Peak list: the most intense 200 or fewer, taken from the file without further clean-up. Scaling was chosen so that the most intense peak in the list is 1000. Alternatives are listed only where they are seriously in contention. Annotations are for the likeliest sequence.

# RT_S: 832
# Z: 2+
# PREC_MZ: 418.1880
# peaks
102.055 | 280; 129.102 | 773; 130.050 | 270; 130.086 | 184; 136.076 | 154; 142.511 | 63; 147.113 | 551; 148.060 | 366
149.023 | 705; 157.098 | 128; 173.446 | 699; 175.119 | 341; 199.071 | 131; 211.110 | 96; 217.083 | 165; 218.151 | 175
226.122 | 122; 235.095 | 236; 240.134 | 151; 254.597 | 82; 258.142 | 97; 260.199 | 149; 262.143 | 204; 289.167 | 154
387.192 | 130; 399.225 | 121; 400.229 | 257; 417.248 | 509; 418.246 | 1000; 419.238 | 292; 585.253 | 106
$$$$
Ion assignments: 148.060 = y1, 235.095 = y2, 258.142 = b2, 387.192 = b3, 130.050 = y1-H2O, 217.083 = y2-H2O, 240.134 = b2-H2O, 102.055 = immonium E
Peptide call: KEEVDSE
Probability correct: 90%
Not ruled out: none
Chemical formula: C33H54N8O17
Calculated mass: 834.3607 Da
Error: +0.9 ppm
Matched intensity: 20%
Backbone bonds with an ion: 4 of 6
Protein match: ATPase, AAA family (spoVK, D5RFJ7)
Taxon: Fusobacterium nucleatum
Neutral mass: 834.361 Da
Stretches of unproven order: K1-E2, V4-D5

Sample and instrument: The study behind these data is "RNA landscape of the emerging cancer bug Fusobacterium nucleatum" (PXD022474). Organism(s): Fusobacterium nucleatum subsp. nucleatum ATCC 23726. Recorded for this sample: strain: ATCC 23726. The digest was prepared with trypsin. Spectra were acquired by HCD fragmentation; the instrument was Orbitrap Fusion.